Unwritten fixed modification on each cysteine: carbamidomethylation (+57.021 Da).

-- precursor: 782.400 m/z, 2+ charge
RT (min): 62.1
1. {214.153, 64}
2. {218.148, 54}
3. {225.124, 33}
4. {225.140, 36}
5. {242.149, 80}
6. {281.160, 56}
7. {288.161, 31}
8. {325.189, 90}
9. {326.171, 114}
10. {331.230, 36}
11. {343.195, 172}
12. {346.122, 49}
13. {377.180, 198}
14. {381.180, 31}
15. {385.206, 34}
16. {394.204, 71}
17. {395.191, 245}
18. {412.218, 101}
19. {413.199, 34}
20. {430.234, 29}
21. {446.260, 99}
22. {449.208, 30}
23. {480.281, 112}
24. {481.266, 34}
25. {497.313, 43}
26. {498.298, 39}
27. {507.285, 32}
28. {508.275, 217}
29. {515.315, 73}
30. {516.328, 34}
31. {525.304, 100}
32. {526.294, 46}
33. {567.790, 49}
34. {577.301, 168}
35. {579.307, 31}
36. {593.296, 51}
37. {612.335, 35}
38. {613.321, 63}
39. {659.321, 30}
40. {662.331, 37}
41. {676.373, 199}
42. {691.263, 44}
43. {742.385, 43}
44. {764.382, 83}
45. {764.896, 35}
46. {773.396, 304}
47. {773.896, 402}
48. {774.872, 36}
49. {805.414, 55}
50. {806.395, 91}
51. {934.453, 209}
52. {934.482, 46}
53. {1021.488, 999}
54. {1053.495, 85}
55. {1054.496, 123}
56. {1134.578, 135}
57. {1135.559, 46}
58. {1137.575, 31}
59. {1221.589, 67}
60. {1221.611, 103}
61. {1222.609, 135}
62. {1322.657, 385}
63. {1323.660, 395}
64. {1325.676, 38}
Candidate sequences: {"QLTSISEEVMDLAK": "almost certain"}
Modified residues: none
Chemical formula: C66H114N16O25S
Theoretical neutral mass: 1562.7862 Da
Share of listed intensity explained: 69%
Protein: Bifunctional 3'-5' exonuclease/ATP-dependent helicase WRN (WRN, Q14191)
Protein positions: 253-266
Measured neutral mass: 1562.785 Da
Order not shown by the fragments: Q1-L2, A13-K14
Fragment ions: 214.153 a(2) | 218.148 y(2) | 225.124 b(2)-NH3 | 242.149 b(2) | 325.189 b(3)-H2O | 326.171 b(3)-NH3 | 331.230 y(3) | 343.195 b(3) | 346.122 internal SEE | 394.204 y(7)-H2O^2+ | 412.218 b(4)-H2O | 413.199 b(4)-NH3 | 430.234 b(4) | 446.260 y(4) | 525.304 b(5)-H2O | 526.294 b(5)-NH3 | 567.790 y(10)^2+ | 577.301 y(5) | 612.335 b(6)-H2O | 613.321 b(6)-NH3 | 676.373 y(6) | 773.396 precursor-H2O^2+ | 773.896 precursor-NH3^2+ | 805.414 y(7) | 934.453 y(8) | 1021.488 y(9) | 1134.578 y(10) | 1221.611 y(11) | 1222.609 y(11) 13C | 1322.657 y(12) | 1323.660 y(12) 13C

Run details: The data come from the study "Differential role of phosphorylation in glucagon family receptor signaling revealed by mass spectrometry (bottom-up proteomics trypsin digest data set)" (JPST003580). Sample origin: Homo sapiens. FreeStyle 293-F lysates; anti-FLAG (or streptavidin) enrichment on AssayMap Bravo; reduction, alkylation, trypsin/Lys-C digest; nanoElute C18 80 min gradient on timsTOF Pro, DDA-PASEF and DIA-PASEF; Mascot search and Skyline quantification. The sample: strain: FreeStyle 293-F; material: cells; treatment: biotinylated GCGR antagonist; dose: 1 µM; time: 10 min. Peptides were generated by digestion with trypsin.